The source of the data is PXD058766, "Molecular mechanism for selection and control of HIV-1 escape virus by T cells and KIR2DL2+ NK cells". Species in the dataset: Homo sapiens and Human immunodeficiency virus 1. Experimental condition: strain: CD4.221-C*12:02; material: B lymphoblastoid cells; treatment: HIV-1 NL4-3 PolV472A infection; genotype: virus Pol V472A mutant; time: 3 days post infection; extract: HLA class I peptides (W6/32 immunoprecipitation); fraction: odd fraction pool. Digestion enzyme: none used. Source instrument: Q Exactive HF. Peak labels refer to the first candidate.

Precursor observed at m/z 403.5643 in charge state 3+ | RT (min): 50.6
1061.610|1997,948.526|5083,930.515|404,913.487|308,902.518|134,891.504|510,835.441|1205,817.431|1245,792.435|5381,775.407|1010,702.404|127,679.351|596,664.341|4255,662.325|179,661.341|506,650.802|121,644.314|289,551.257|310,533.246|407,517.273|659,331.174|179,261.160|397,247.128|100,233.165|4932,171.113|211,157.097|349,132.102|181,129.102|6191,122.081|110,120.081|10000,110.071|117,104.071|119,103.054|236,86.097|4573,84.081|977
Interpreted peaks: y1 (132.102), y2 (247.128), y4 (517.273), y5 (664.341), y6 (792.435), y7 (891.504), y8 (948.526), y9 (1061.610), b2 (261.160), y6-NH3 (775.407), y8-H2O (930.515), a2 (233.165), internal GV-CO (129.102), internal GV (157.097), internal IG (171.113), internal FRND (533.246), immonium K-NH3 (84.081), immonium L/I (86.097), immonium F (120.081)
Candidate peptides:
#1 FIGVKFRNDL | 0.99
Modified residues: none | Molecular formula: C57H89N15O14 | Calculated monoisotopic mass: 1207.6713 Da | Precursor mass error: -0.2 ppm | Explained intensity: 89% | Bond coverage: 8 of 9 | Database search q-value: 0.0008 | Protein match: C-C chemokine receptor type 7 (CCR7, P32248) | Position in protein: 328-337 | Residues whose order the peaks leave open: R7-N8